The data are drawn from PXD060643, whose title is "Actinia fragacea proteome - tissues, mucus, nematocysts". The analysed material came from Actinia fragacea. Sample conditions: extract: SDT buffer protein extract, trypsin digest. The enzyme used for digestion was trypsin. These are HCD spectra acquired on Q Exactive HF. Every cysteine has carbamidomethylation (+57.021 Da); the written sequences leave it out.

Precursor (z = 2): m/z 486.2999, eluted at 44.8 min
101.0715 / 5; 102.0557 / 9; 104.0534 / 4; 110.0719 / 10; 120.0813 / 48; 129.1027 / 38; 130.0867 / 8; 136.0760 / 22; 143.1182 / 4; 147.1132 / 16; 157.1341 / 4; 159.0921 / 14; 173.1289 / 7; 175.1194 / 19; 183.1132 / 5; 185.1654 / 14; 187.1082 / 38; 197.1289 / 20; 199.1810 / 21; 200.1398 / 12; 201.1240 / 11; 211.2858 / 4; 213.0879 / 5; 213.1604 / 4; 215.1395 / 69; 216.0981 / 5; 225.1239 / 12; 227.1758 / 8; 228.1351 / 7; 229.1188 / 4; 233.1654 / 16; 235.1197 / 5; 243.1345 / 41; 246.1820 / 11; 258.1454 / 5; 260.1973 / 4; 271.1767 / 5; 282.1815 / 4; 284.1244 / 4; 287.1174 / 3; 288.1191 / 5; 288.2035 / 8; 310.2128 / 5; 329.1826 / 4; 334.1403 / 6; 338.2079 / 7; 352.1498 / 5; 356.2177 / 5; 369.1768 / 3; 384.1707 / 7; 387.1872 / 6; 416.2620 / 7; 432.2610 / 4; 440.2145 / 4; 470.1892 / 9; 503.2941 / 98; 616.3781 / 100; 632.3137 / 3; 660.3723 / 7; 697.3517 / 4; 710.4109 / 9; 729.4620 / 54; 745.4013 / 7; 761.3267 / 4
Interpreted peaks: 101.0715: immonium Q, 102.0557: a1, 173.1289: int. IS-CO, 175.1194: y1, 183.1132: int. IS-H2O, 199.1810: int. LI-CO, 201.1240: int. IS, 215.1395: a2, 216.0981: int. SQ, 225.1239: b2-H2O, 227.1758: int. LI, 243.1345: b2, 271.1767: y2-NH3, 288.2035: y2, 329.1826: int. ISQ, 338.2079: b3-H2O, 356.2177: b3, 416.2620: y3, 503.2941: y4, 616.3781: y5, 729.4620: y6
Putative peptide: ELIISQLR
Conf.: possible
Next best: ELLISQLR, possible